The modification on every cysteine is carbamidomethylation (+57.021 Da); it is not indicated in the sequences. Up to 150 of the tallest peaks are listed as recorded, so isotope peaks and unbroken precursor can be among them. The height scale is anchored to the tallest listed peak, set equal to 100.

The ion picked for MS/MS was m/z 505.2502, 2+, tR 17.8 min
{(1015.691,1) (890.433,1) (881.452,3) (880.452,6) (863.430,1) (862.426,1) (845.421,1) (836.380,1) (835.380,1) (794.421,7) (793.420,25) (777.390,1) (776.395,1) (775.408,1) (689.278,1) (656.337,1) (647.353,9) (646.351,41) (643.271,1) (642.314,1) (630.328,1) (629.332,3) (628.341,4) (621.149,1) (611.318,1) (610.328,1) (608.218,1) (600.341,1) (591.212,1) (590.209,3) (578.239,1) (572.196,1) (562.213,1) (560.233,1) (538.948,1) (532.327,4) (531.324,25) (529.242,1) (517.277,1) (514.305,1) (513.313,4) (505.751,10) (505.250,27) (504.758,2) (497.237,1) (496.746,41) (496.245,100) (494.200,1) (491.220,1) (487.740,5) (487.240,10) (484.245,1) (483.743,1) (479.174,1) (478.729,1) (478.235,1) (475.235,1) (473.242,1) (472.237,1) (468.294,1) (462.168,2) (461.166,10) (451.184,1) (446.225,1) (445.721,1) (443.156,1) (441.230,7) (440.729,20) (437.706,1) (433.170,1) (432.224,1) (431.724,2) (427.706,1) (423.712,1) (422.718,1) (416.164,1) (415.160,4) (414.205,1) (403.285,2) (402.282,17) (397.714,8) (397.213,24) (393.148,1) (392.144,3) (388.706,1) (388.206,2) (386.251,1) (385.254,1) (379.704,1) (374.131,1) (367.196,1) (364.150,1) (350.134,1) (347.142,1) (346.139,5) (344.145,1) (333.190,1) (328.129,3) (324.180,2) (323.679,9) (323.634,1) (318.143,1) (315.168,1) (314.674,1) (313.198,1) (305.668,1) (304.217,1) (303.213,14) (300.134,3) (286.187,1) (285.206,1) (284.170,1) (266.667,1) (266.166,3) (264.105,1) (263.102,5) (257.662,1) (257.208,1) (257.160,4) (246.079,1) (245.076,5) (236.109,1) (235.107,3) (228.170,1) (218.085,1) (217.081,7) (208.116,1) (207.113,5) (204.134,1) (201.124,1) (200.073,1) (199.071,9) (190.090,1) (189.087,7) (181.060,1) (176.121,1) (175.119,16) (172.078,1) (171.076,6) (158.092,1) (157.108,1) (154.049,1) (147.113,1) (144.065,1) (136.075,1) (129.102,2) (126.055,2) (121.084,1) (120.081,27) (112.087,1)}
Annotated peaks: 175.119 = y1 +R | 303.213 = y2 +K | 402.282 = y3 +V | 531.324 = y4 +E | 266.166 = y4²⁺ | 646.351 = y5 +D | 323.679 = y5²⁺ | 793.420 = y6 +F | 397.213 = y6²⁺ | 880.452 = y7 +S | 440.729 = y7²⁺ | 217.081 = b2 +ES | 364.150 = b3 +F | 479.174 = b4 +D | 608.218 = b5 +E | 835.380 = b7 +VK | 157.108 = y1-H2O | 158.092 = y1-NH3 | 285.206 = y2-H2O | 286.187 = y2-NH3 | 385.254 = y3-NH3 | 513.313 = y4-H2O | 257.160 = y4-H2O²⁺ | 628.341 = y5-H2O | 314.674 = y5-H2O²⁺ | 315.168 = y5-NH3²⁺ | 775.408 = y6-H2O | 776.395 = y6-NH3 | 388.206 = y6-H2O²⁺ | 431.724 = y7-H2O²⁺ | 199.071 = b2-H2O | 346.139 = b3-H2O | 461.166 = b4-H2O | 590.209 = b5-H2O | 689.278 = b6-H2O | 189.087 = a2 | 451.184 = a4 | 496.245 = precursor-H2O²⁺ | 505.250 = precursor²⁺ | 207.113 = internal SF-CO | 228.170 = internal VK | 235.107 = internal SF | 245.076 = internal DE | 263.102 = internal FD | 344.145 = internal DEV | 350.134 = internal SFD | 374.131 = internal FDE-H2O | 392.144 = internal FDE | 472.237 = internal DEVK | 112.087 = immonium R-NH3 | 120.081 = immonium F | 121.084 = immonium F 13C | 176.121 = y1 13C | 190.090 = a2 13C | 200.073 = b2-H2O 13C | 208.116 = internal SF-CO 13C | 218.085 = b2 13C | 236.109 = internal SF 13C | 246.079 = internal DE 13C | 257.662 = y4-H2O²⁺ 13C | 264.105 = internal FD 13C | 266.667 = y4²⁺ 13C | 304.217 = y2 13C | 324.180 = y5²⁺ 13C | 347.142 = b3-H2O 13C | 388.706 = y6-H2O²⁺ 13C | 393.148 = internal FDE 13C | 397.714 = y6²⁺ 13C | 403.285 = y3 13C | 432.224 = y7-H2O²⁺ 13C | 441.230 = y7²⁺ 13C | 462.168 = b4-H2O 13C | 496.746 = precursor-H2O²⁺ 13C | 505.751 = precursor²⁺ 13C | 532.327 = y4 13C | 591.212 = b5-H2O 13C | 647.353 = y5 13C | 794.421 = y6 13C | 836.380 = b7 13C | 881.452 = y7 13C
Sequence: ESFDEVKR 0.99
Molecular formula: C43H68N12O16
Monoisotopic mass: 1008.4876 Da
Error: -1.8 ppm
Intensity explained: 89%
Cleavages seen: 7 of 7
Observed mass: 1008.486 Da
Order not shown by the fragments: none

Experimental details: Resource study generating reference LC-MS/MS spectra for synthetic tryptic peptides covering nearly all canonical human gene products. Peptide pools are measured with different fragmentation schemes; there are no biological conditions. Sample details: run type: standard. Dissociation method: HCD. Origin: chemical peptide synthesis.